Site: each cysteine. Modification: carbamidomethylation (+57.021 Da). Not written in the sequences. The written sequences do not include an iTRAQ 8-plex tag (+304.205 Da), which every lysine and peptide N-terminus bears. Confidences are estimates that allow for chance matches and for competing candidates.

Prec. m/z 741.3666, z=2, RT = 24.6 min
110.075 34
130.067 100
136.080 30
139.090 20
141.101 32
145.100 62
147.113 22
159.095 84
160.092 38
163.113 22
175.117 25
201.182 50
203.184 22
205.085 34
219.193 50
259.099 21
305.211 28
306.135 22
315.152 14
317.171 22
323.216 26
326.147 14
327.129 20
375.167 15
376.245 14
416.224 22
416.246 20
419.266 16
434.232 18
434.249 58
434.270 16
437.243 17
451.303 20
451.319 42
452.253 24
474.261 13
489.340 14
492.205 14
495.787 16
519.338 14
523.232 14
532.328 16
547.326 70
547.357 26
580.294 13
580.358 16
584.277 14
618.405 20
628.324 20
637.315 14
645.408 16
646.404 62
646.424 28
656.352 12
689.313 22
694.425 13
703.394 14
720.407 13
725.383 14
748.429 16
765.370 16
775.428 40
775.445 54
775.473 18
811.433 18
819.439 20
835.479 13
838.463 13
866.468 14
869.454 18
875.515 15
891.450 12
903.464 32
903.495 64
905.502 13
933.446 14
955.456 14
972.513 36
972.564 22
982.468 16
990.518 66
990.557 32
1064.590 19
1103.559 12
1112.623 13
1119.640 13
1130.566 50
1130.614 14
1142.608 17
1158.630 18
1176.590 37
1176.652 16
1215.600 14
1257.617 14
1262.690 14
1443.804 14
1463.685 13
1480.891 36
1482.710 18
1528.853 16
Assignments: 205.085 [y2 +AD], 306.135 [y3 +T], 492.205 [y4 +W], 434.249 [b1 +E], 547.326 [b2 +I], 646.404 [b3 +V], 775.445 [b4 +E], 903.495 [b5 +Q], 990.557 [b6 +S], 1176.590 [b7 +W], 972.513 [b6-H2O], 1158.630 [b7-H2O], 519.338 [a2], 618.405 [a3], 305.211 [whole tag]
Putative IDs:
- EIVEQSWTAD | 99%
Formula: C58[13C]7H100N15[15N]O23; Monoisotopic mass: 1480.7352 Da; Share of listed intensity explained: 23%; Precursor neutral mass: 1480.719 Da

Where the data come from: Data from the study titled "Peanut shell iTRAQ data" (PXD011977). The sample is from Arachis hypogaea. The sample: run type: fraction series; material: shell; extract: high-pH reversed-phase peptide fraction; itraq channels: mixed treatment conditions. The sample was digested using trypsin. What were the spectra measured on? TripleTOF 5600.